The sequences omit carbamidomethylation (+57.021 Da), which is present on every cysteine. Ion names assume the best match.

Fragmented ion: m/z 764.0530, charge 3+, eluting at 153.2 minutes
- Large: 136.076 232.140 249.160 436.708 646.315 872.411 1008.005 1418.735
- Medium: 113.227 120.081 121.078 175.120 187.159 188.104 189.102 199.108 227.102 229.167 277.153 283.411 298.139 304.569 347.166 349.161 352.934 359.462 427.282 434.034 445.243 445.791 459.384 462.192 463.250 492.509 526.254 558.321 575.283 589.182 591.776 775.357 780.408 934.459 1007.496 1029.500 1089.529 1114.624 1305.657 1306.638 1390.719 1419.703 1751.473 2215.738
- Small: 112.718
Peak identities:
- 872.411: y8
- 436.708: y8 2+
- 136.076: imm Y
- 1008.005: y18 2+ iso1
- 249.160: a2
- 232.140: y2
- 646.315: y6
- 1418.735: b12
- 1305.657: b11
- 1007.496: y18 2+
- 227.102: int(PE)
- 199.108: int(PE-CO)
- 298.139: int(PEA)
- 775.357: y7
- 277.153: b2
- 120.081: imm F
- 347.166: y3
- 526.254: int(PLEEG)
- 780.408: b6
- 462.192: y4
- 575.283: y5
- 175.120: y1
Rank 1: LYFEARPLEEGLPEAIDDGR, 99%
Formula: C102H156N26O34 | Monoisotopic mass: 2289.1277 Da | Matched intensity: 71% | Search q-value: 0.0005 | From protein: Tr-type G domain-containing protein (LOC112284808, A9U245) | Position in protein: 587-606 | Precursor neutral mass: 2289.137 Da | Residues the ladder does not order: L1-Y2, F3-R6, P7-G11

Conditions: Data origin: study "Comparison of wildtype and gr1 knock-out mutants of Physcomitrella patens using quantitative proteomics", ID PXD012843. Derived from Physcomitrium patens. Sample details: material: protonema; treatment: low light; mixed genotypes: wild type background (plastid roGFP2 sensor line) and gr1 knockout. Peptides were generated by digestion with trypsin. Instrument: Q Exactive, HCD.